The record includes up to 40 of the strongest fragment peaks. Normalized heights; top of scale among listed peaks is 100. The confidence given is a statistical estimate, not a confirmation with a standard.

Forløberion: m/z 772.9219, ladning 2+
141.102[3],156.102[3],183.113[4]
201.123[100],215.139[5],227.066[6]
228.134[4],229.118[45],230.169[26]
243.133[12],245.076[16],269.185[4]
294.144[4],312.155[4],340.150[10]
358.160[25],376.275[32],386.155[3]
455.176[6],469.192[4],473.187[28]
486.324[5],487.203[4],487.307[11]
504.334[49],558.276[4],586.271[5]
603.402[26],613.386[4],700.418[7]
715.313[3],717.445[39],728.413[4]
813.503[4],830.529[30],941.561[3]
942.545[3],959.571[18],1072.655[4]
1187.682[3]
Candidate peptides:
1. DIEDLELNVQK(+229.16) [firm, 99%]
Mods: a TMT 6/10/11-plex tag on K11 | Calculated monoisotopic mass: 1543.8296 Da | Error: -0.3 ppm | Share of listed intensity explained: 93% | Cleavages seen: 9 of 10 | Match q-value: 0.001
Peak annotations:
mz,ion
201.123,a2+
504.334,y2+
229.118,b2+
717.445,y4+
376.275,y1+
830.529,y5+
473.187,b4+
603.402,y3+
230.169,tag ion
358.160,b3+
959.571,y6+
245.076,internal ED
243.133,internal IE
487.307,y2-NH3+
340.150,b3-H2O+
700.418,y4-NH3+
455.176,b4-H2O+
227.066,internal ED-H2O
486.324,y2-H2O+
586.271,b5+
215.139,internal IE-CO
228.134,internal LN
487.203,internal EDLE
558.276,a5+
1072.655,y7+
813.503,y5-NH3+
1187.682,y8+
715.313,b6+
941.561,y6-H2O+
942.545,y6-NH3+

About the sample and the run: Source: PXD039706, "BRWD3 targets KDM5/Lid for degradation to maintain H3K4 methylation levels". The sample is from Drosophila melanogaster. Experimental condition: material: embryos; time: 18-24 h after egg laying; extract: anti-HA immunoprecipitation; mixed conditions: BRWD3-HA IP and Oregon-R control IP, 3 replicates each. Cleaved with trypsin. How were the spectra acquired? On Orbitrap Fusion, using HCD.